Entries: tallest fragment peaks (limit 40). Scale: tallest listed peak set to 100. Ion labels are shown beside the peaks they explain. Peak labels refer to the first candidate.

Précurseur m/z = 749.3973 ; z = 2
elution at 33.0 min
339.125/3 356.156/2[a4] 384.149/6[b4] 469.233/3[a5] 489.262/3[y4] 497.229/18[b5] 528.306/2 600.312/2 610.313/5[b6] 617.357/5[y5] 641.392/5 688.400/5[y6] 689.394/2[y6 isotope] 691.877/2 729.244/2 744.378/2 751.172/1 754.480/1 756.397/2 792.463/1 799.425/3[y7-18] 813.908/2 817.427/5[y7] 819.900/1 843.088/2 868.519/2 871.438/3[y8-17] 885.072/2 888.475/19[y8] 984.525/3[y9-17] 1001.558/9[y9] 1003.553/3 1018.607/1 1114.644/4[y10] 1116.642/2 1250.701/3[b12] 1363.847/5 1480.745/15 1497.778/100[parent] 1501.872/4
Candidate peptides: {"[Gln->pyro-Glu]-QSANLLAEAKKLND": "99%"}
Precursor mass error: -2.3 ppm | Backbone bonds with an ion: 8 of 13 | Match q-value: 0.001 | Taxon: Staphylococcus aureus

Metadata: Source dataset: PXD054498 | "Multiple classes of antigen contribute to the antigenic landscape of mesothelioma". The sample originates from Homo sapiens. Take into account that no protease digestion was applied to these peptides. Which instrument? Bruker Daltonics timsTOF series.